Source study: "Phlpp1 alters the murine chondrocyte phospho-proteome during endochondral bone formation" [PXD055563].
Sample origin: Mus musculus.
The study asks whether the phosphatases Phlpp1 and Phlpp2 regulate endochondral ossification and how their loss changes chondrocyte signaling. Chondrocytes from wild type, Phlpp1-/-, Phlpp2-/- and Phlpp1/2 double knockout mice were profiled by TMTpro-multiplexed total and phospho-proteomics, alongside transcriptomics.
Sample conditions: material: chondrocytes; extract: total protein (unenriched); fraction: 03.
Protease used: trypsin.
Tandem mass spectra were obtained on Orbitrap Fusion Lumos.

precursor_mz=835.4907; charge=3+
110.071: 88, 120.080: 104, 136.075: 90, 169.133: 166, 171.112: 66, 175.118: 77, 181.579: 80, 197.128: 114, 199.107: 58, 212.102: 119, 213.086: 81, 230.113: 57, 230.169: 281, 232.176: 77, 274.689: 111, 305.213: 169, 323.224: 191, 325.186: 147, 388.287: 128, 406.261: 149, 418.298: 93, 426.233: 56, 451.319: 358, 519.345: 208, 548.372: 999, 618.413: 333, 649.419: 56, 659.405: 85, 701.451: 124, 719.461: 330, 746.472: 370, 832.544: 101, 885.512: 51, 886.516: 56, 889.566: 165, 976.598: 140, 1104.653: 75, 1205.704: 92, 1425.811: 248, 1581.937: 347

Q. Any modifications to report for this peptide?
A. Yes, it is modified: a TMTpro tag on the N-terminus and a TMTpro tag on K18.

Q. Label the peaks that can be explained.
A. {"y_1": 451.319, "y_2": 548.372, "y_2 2+": 274.689, "y_3": 649.419, "y_4": 746.472, "b_1": 406.261, "b_2": 519.345, "b_3": 618.413, "b_4": 719.461, "b_5": 832.544, "b_6": 889.566, "b_7": 976.598, "b_8": 1104.653, "b_9": 1205.704, "b_4-H2O": 701.451, "internal-PV-CO": 169.133, "internal-LG": 171.112, "internal-PV": 197.128, "internal-TP": 199.107, "internal-QT-H2O": 212.102, "internal-QT": 230.113, "internal-PVQ": 325.186, "internal-QTPV": 426.233, "intact tag": 305.213}

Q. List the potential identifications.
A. (tmtpro)-TLVTLGSQTPVQTQPTPK(tmtpro)
Certainty: 0.99

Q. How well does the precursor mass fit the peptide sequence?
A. Calc. m/z 835.4908, error -0.2 ppm.

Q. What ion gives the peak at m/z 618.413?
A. The signal at m/z 618.413 corresponds to b_3, namely the first 3 residues (TLV), charge 1+.

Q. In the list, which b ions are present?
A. b1, b2, b3, b4, b5, b6, b7, b8 and b9.